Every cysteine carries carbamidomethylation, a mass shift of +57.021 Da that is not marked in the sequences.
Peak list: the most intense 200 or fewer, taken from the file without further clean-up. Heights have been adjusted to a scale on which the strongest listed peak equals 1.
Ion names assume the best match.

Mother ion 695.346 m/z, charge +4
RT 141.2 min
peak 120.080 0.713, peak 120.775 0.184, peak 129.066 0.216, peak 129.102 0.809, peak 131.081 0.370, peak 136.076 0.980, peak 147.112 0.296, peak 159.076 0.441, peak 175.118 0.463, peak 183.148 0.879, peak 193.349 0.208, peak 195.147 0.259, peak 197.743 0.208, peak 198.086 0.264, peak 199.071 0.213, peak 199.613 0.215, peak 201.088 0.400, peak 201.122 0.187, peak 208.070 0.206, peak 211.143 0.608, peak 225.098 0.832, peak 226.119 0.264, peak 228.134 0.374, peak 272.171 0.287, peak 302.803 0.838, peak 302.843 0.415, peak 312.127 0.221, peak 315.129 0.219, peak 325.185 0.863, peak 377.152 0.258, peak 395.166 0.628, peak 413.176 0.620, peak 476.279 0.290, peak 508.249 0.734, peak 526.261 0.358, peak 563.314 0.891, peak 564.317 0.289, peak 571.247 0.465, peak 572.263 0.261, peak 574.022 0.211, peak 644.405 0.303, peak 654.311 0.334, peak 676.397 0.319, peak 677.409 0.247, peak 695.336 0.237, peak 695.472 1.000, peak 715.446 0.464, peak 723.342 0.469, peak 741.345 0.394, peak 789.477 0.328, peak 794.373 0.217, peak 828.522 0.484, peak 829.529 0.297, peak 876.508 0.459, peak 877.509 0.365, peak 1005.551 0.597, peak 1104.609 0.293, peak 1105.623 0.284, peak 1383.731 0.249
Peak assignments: 147.112 = y1 | 476.279 = y4 | 563.314 = y5 | 676.397 = y6 | 789.477 = y7 | 876.508 = y8 | 1005.551 = y9 | 1104.609 = y10 | 225.098 = b2 | 312.127 = b3 | 413.176 = b4 | 526.261 = b5 | 654.311 = b6 | 741.345 = b7 | 129.102 = y1-H2O | 395.166 = b4-H2O | 198.086 = b4-H2O++ | 508.249 = b5-H2O | 723.342 = b7-H2O | 794.373 = b8-H2O | 695.336 = parent++++ | 131.081 = int. SA-CO | 159.076 = int. SA | 183.148 = int. PL-CO | 201.088 = int. AE | 201.122 = int. SL | 211.143 = int. PL | 228.134 = int. LN | 325.185 = int. PLN | 571.247 = int. PLNMD | 136.076 = imm Y | 564.317 = y5 isotope | 877.509 = y8 isotope
Sequence: SHSTIQSAEPLNMDYVESLLSSNKK
Conf.: 0.99
PTMs: none
Molecular formula: C118H192N32O43S
Calculated monoisotopic mass: 2777.3542 Da
Intensity explained: 64%
Backbone bonds with an ion: 14 of 24
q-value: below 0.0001
Source protein: Phosphate acetyltransferase (pta, B4EZE0)
Location: 58-82

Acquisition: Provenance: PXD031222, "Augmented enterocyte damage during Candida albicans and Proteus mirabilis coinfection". Species in the dataset: Candida albicans and Proteus mirabilis HI4320. Sample conditions: strain: HI4320; medium: KBM cell culture medium; treatment: none (unconditioned medium); time: 5 h. Proteolysis was carried out with trypsin. Acquired on Q Exactive HF.